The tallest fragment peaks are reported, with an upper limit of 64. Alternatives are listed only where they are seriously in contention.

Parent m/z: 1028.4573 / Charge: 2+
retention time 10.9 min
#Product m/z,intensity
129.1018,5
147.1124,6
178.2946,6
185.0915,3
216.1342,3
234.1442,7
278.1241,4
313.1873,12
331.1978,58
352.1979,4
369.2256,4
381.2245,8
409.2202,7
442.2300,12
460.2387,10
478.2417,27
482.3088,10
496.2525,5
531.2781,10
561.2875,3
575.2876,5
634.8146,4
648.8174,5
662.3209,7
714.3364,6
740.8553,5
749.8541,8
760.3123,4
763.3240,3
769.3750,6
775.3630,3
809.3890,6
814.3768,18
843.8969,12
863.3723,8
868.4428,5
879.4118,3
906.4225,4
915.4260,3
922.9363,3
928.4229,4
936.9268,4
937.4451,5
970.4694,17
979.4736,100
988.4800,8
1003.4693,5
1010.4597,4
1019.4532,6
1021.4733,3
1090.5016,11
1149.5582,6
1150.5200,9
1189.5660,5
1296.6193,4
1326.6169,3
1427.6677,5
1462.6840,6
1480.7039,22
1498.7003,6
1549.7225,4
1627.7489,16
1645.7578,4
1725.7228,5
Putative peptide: LSAHS[Phospho]PGHVSGHFMAEPSK (confidence 99%)
Chemical formula: C86H131N26O29PS
Calculated mass: 2054.9034 Da
Share of listed intensity explained: 81%
Bond coverage: 13 of 18
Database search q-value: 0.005
Protein match: Tudor domain-containing protein 6 (Tdrd6, P61407)
Location: 685-703
Organism: Mus musculus
Observed mass: 2054.900 Da
Fragment assignments: 147.1124 = y1 | 234.1442 = y2 | 331.1978 = y3 | 460.2387 = y4 | 531.2781 = y5 | 662.3209 = y6 | 809.3890 = y7 | 1003.4693 = y9 | 1090.5016 = y10 | 1189.5660 = y11 | 1326.6169 = y12 | 1480.7039 = y14 | 740.8553 = y14(2+) | 409.2202 = b4 | 763.3240 = b14(2+) | 1725.7228 = b16 | 863.3723 = b16(2+) | 129.1018 = y1-H2O | 216.1342 = y2-H2O | 313.1873 = y3-H2O | 442.2300 = y4-H2O | 1462.6840 = y14-H2O | 1549.7225 = y15-H3PO4 | 775.3630 = y15-H3PO4(2+) | 843.8969 = y16-H3PO4(2+) | 879.4118 = y17-H3PO4(2+) | 922.9363 = y18-H3PO4(2+) | 478.2417 = b5-H3PO4 | 769.3750 = b8-H3PO4 | 868.4428 = b9-H3PO4 | 1149.5582 = b12-H3PO4 | 1296.6193 = b13-H3PO4 | 648.8174 = b13-H3PO4(2+) | 1427.6677 = b14-H3PO4 | 714.3364 = b14-H3PO4(2+) | 1498.7003 = b15-H3PO4 | 749.8541 = b15-H3PO4(2+) | 1627.7489 = b16-H3PO4 | 814.3768 = b16-H3PO4(2+) | 906.4225 = b18-H3PO4(2+) | 381.2245 = a4 | 979.4736 = parent-H3PO4(2+) | 1019.4532 = parent-H2O(2+) | 185.0915 = int PS

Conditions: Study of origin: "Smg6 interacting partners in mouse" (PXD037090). The specimen is from Mus musculus. Sample conditions: material: chromatoid body from testis; genotype: control (Smg6 floxed, Ngn3-Cre negative); extract: DDX4 immunoprecipitation (chromatoid body isolation). Protease used: trypsin. Acquired on LTQ Orbitrap Elite with HCD.